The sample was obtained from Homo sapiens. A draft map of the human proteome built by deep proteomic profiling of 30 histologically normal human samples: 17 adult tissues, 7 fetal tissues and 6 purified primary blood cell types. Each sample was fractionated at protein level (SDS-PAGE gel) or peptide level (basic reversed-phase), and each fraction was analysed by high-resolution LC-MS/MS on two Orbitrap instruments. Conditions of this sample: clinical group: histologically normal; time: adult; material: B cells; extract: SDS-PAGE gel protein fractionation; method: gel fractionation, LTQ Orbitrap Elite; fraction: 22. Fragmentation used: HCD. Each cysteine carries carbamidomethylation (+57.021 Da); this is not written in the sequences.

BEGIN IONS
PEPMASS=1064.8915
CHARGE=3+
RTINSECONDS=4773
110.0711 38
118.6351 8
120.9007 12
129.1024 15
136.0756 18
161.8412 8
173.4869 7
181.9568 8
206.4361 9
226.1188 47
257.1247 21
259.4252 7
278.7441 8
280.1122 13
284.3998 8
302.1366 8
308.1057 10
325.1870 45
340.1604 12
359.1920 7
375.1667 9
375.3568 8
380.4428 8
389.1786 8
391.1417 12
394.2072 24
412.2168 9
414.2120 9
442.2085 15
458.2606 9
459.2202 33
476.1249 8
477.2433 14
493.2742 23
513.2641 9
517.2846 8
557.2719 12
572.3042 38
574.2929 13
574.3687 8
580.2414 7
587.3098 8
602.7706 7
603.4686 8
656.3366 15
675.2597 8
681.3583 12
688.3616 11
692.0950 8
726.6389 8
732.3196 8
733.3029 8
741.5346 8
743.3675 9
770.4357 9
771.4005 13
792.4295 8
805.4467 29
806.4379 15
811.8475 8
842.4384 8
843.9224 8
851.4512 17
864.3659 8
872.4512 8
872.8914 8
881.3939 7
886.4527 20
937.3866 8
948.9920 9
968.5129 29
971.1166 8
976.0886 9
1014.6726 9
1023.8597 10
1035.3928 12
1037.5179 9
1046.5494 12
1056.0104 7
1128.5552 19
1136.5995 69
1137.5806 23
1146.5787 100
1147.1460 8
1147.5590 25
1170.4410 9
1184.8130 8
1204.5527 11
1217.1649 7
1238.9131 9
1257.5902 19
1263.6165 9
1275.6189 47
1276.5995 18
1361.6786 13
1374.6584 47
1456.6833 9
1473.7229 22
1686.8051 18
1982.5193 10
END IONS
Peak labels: 257.12 -> y2 +HT; 459.22 -> y4 +TT; 572.30 -> y5 +L; 1146.58 -> y10; 1275.62 -> y11 +E; 458.26 -> b4; 805.45 -> b7 +FSI; 968.51 -> b8 +Y; 1136.60 -> b10 +PA; 681.36 -> b12(2+) +PQ; 340.16 -> y3-H2O; 851.45 -> b16-H2O(2+); 325.19 -> internal PQV; 359.19 -> internal VSTA; 375.17 -> internal PYN; 394.21 -> internal PAPQ; 412.22 -> internal PQVS; 493.27 -> internal PAPQV; 513.26 -> internal PQVST; 110.07 -> H immonium; 136.08 -> Y immonium
Peptide call: SKLEFSIYPAPQVSTAVVEPYNSILTTHT
P(correct): 90%
PTMs: none | Monoisotopic mass: 3191.6390 Da | Error: +4.3 ppm | Bonds covered: 10 of 28